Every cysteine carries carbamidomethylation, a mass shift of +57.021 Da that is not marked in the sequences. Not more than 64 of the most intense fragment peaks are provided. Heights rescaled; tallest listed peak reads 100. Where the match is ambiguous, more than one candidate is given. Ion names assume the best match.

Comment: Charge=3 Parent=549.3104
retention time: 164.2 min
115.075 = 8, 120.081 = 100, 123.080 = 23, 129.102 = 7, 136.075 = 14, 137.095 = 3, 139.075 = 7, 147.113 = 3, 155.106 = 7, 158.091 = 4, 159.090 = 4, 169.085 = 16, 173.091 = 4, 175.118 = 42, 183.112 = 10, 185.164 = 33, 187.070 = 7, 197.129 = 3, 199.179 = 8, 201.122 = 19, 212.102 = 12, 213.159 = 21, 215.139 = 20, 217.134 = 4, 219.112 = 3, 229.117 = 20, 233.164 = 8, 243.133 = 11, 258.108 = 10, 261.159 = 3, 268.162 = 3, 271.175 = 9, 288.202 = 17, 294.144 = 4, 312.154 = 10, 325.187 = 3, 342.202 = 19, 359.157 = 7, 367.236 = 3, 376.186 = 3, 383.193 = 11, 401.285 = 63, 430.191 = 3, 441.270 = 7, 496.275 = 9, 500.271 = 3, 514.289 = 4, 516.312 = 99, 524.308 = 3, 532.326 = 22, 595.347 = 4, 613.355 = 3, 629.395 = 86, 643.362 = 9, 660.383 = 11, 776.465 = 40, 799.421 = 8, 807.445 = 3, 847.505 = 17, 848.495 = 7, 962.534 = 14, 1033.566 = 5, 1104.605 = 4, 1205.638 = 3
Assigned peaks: 175.118: y1 +R, 288.202: y2 +I, 401.285: y3 +L, 516.312: y4 +D, 629.395: y5 +L, 776.465: y6 +F, 847.505: y7 +A, 962.534: y8 +D, 1033.566: y9 +A, 1104.605: y10 +A, 1205.638: y11 +T, 213.159: b2 +IV, 342.202: b3 +Q[Deamidated], 441.270: b4 +V, 613.355: b6 +TA, 799.421: b8 +AD, 158.091: y1-NH3, 271.175: y2-NH3, 524.308: b5-H2O, 595.347: b6-H2O, 185.164: a2, 173.091: internal TA, 183.112: internal VT-H2O, 187.070: internal AD, 201.122: internal VT, 219.112: internal AF, 229.117: internal VQ[Deamidated], 233.164: internal FL-CO, 258.108: internal AAD, 261.159: internal FL, 359.157: internal TAAD, 376.186: internal FLD, 120.081: Imm-F
Sequences that fit:
1) IVQ[Deamidated]VTAADAFLDLIR, 99%
Chemical formula: C75H124N18O23
Matched intensity: 73%
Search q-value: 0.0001
Source protein: Excitatory amino acid transporter 1 (Slc1a3, P56564)
Residues: 161-175
Neutral mass: 1644.909 Da

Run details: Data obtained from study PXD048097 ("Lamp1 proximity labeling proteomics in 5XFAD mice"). Sample species: Mus musculus. Sample details: treatment: proximity labeling with Lamp1 bait. The digest was prepared with trypsin. Instrument = Q Exactive; fragmentation = HCD.